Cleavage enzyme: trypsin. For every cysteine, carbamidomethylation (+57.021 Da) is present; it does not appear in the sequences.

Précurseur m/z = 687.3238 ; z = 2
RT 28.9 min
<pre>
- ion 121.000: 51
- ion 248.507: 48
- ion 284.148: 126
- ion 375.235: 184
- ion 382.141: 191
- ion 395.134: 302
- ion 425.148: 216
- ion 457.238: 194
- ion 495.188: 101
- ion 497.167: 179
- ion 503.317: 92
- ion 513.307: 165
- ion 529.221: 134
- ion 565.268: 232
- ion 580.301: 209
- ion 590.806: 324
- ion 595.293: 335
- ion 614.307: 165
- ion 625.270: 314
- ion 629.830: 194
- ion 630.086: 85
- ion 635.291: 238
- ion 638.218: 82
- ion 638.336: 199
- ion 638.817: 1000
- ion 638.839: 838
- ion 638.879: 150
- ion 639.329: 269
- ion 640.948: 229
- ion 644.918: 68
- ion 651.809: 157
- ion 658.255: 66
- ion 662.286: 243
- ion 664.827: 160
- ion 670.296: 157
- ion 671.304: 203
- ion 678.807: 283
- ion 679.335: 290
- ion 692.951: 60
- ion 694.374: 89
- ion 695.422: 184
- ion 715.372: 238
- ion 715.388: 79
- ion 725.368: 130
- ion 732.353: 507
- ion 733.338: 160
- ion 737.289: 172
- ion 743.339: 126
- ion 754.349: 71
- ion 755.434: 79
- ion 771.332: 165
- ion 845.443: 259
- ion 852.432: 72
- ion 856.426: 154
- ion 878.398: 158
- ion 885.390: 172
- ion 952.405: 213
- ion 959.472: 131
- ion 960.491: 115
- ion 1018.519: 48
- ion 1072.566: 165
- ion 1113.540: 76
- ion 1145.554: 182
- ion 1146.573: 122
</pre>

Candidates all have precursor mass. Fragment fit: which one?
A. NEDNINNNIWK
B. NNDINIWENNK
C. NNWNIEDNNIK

C

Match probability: 99%
Interpreted peaks: 529.221 -> b4, 625.270 -> b5-NH3, 678.807 -> p-NH3++, 732.353 -> y6, 771.332 -> b6, 845.443 -> y7, 959.472 -> y8, 1145.554 -> y9